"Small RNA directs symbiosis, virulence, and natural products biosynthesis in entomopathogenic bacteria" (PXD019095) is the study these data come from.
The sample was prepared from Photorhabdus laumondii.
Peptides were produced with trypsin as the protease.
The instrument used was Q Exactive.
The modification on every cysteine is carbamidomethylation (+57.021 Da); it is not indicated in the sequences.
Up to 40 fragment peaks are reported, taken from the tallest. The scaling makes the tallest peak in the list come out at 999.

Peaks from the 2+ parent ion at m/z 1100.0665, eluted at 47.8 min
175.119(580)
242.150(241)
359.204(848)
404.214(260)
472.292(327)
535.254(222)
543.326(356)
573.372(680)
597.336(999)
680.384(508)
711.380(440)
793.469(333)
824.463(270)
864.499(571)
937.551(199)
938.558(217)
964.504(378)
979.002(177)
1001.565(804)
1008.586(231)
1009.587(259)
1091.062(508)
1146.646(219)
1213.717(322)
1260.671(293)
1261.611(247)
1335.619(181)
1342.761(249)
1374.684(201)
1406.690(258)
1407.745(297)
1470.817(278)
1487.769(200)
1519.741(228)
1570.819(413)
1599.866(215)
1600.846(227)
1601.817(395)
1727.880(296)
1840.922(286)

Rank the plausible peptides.
GVDAEQEQEIVHALHALPSR
Certainty: 99%
Runners-up: none in contention

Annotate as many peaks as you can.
{"y3": 359.204, "y9": 1001.565, "y1": 175.119, "y8": 864.499, "y6": 680.384, "parent-H2O²⁺": 1091.062, "y17²⁺": 964.504, "y5": 543.326, "y7": 793.469, "y4": 472.292, "y11": 1213.717, "b17": 1840.922, "y13": 1470.817, "y12": 1342.761, "b14": 1519.741, "y14 M+1": 1600.846, "y14": 1599.866, "b12": 1335.619}
Likely co-fragmented peptide: IQETGVYFNHAIINPPIDR (2+, m/z 1099.08): b2 242.150, y5 597.336, y6 711.380, y7 824.463, y8 937.551, y9 1008.586